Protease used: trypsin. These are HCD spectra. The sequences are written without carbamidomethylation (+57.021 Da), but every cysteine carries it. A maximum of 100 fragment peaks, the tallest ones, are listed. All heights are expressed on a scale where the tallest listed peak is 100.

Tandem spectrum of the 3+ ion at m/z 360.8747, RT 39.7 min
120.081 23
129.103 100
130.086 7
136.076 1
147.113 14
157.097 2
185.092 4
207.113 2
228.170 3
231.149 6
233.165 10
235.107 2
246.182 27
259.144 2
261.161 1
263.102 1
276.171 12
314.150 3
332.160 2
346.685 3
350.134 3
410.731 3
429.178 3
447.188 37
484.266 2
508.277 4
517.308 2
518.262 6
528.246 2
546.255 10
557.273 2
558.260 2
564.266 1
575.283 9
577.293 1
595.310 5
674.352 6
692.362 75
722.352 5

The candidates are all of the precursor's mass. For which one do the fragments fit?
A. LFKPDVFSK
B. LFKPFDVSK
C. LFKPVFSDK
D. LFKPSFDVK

Candidate D: LFKPSFDVK. Matched b and y ion counts: 7 for A, 7 for B, 7 for C and 9 for D.

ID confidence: high, 99%
Matched peaks: imm F at 120.081; y1-H2O at 129.103; y1-NH3 at 130.086; y1 at 147.113; internal PS-CO at 157.097; internal PS at 185.092; internal SF-CO at 207.113; y2-H2O at 228.170; a2 at 233.165; internal SF at 235.107; y2 at 246.182; b2 at 261.161; internal FD at 263.102; internal FK at 276.171; internal PSF-H2O at 314.150; internal PSF at 332.160; y6++ at 346.685; internal SFD at 350.134; y7++ at 410.731; internal PSFD at 447.188; y8++ at 484.266; y4 at 508.277; internal PSFDV at 546.255; y5-H2O at 577.293; y5 at 595.310; y6-H2O at 674.352; y6 at 692.362